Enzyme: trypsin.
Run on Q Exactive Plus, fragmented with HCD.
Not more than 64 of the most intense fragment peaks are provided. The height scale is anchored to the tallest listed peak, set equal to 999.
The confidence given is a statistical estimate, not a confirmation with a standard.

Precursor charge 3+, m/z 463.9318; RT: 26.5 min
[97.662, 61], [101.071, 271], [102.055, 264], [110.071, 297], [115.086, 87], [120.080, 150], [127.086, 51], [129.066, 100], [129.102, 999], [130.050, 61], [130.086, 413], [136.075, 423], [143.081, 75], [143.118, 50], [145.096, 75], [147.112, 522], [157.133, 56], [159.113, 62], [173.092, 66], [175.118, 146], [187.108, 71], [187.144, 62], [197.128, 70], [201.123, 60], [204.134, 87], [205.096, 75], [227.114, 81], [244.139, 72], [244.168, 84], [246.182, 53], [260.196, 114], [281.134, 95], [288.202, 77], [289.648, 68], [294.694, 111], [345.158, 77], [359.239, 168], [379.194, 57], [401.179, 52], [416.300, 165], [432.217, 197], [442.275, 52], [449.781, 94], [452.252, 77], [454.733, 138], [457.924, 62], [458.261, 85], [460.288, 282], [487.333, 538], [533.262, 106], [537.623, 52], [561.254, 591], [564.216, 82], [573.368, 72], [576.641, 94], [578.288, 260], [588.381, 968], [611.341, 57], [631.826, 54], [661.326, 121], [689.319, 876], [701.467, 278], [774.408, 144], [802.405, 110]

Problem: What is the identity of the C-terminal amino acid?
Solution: Lysine, written K.

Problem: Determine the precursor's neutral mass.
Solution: M = (m/z − 1.00728) × 3 = 1388.774 Da.

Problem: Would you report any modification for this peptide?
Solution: None.

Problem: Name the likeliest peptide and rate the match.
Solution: SRTSEQLTALRK (99%)

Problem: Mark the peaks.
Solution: {"147.112": "y1", "416.300": "y3", "487.333": "y4", "244.168": "y4++", "588.381": "y5", "294.694": "y5++", "701.467": "y6", "244.139": "b2", "432.217": "b4", "561.254": "b5", "281.134": "b5++", "689.319": "b6", "345.158": "b6++", "802.405": "b7", "129.102": "y1-H2O", "130.086": "y1-NH3", "227.114": "b2-NH3", "533.262": "a5", "661.326": "a6", "774.408": "a7", "457.924": "prec-H2O+++", "458.261": "prec-NH3+++", "145.096": "internal-TA-CO", "173.092": "internal-TA", "442.275": "internal-TALR", "101.071": "imm Q", "102.055": "imm E"}

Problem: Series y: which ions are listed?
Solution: y1, y3, y4, y5 and y6.

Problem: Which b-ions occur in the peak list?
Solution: b2, b4, b5, b6 and b7.

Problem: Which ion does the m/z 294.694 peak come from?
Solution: The m/z 294.694 peak is y5++, meaning the last 5 residues (TALRK), charge 2+.